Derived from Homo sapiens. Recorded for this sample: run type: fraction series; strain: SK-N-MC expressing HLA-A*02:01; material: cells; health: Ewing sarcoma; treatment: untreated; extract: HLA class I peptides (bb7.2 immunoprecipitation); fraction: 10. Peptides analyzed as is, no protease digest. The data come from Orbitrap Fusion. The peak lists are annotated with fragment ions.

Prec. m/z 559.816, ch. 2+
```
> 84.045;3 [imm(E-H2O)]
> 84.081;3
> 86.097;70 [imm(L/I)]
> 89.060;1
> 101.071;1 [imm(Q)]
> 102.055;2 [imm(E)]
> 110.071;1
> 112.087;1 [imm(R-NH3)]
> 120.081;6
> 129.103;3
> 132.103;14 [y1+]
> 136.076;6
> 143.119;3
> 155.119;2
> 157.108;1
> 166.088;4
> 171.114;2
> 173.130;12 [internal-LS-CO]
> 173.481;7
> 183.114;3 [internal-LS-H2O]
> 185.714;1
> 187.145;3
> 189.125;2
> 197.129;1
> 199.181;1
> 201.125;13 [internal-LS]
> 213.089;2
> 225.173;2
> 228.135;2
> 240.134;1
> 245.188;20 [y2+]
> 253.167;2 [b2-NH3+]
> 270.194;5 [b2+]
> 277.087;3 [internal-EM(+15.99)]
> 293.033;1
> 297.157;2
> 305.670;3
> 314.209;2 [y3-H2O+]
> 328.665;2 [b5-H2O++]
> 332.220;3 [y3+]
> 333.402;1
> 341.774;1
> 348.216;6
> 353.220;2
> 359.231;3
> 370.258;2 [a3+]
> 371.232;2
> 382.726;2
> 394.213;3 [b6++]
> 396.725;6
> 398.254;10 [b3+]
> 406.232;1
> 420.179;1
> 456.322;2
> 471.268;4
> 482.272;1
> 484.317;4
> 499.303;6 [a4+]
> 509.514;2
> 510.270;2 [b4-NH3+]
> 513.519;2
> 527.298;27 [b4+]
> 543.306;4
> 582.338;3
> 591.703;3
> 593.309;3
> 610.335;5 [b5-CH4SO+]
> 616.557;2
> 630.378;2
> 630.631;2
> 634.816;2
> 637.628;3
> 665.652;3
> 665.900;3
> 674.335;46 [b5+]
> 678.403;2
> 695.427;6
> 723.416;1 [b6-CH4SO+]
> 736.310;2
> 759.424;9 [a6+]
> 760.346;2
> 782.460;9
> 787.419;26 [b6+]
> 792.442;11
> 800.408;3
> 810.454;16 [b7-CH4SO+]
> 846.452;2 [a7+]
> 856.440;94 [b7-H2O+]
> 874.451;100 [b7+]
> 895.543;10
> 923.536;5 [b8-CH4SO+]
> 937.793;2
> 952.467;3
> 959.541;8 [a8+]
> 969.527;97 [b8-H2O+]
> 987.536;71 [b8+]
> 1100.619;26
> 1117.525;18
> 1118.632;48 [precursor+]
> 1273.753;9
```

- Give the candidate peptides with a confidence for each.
  RLQEM(+15.99)LSLL
How sure: 0.99
Not ruled out: -